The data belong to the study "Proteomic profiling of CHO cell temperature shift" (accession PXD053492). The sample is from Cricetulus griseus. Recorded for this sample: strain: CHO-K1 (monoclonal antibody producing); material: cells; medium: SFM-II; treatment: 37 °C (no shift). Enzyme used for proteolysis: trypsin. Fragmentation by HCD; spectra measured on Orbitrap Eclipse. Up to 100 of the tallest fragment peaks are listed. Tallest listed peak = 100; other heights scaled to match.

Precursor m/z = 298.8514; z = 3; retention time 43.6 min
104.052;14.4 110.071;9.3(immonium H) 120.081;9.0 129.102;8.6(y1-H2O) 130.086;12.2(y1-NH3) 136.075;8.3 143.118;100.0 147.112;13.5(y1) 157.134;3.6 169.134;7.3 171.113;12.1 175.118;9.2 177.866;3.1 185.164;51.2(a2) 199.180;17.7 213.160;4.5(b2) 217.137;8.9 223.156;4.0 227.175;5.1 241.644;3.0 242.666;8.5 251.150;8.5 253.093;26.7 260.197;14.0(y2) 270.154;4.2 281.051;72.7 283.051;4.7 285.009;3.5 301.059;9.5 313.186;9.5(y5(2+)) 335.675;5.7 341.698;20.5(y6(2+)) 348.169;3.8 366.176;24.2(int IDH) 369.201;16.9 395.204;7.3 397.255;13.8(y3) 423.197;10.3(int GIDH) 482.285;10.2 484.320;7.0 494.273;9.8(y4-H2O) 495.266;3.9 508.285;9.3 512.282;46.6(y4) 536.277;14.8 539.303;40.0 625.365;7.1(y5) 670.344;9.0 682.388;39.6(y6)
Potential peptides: {"VIGIDHIK": "99%"}
Share of listed intensity explained: 38%
Observed mass: 893.532 Da
Stretches of unproven order: V1-I2
Probably mixed in: LIMGIGHR/3 at m/z 299.51, with y1 175.12, b2 227.18, y3 369.20, y4 482.29, y5 539.30, y6 670.34